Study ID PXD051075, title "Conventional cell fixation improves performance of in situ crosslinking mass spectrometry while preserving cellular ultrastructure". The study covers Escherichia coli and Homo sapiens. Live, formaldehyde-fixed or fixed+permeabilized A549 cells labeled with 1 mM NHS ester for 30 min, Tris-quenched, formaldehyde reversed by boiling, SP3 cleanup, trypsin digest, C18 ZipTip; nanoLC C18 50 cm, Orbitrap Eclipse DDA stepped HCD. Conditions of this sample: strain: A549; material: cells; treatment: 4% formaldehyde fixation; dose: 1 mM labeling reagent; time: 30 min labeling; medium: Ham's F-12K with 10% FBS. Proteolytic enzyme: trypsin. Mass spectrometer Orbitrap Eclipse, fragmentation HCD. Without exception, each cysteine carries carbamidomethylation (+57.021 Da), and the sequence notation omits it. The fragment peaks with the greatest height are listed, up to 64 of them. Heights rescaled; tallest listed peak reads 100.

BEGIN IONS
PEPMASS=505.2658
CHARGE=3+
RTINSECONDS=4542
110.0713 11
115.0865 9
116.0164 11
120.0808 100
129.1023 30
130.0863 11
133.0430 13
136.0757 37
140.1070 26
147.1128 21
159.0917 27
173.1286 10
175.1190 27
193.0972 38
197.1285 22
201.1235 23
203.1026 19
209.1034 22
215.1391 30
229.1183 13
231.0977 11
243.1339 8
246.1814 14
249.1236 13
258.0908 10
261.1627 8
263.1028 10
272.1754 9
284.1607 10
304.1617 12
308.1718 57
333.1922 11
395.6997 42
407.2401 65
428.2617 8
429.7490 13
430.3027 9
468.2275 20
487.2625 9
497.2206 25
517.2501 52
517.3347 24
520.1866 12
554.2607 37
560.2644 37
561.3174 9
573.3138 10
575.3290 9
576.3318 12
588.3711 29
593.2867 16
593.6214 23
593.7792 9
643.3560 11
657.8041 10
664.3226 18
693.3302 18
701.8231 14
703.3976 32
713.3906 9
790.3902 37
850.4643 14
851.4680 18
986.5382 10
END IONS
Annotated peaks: 147.1128 is y1 +K; 246.1814 is y2 +V; 430.3027 is y3 +K[Propionyl]; 517.3347 is y4 +S; 588.3711 is y5 +A; 703.3976 is y6 +D; 850.4643 is y7 +F; 209.1034 is b2 +AH; 308.1718 is b3 +V; 407.2401 is b4 +V; 664.3226 is b6 +PC; 129.1023 is y1-H2O; 130.0863 is y1-NH3; 520.1866 is internal PCFD; 110.0713 is immonium H; 120.0808 is immonium F; 133.0430 is immonium C(cam)
Top hit: AHVVPCFDASK[Propionyl]VK, 90%
Modifications: propionylation on K11 | Elemental formula: C68H108N18O19S | Matched intensity: 36% | Backbone bonds with an ion: 10 of 12 | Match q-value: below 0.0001 | Protein: Filamin-A (FLNA, P21333) | Location: 1152-1164 | Organism: Homo sapiens | Neutral mass: 1512.776 Da | Stretches of unproven order: A1-H2, P5-C6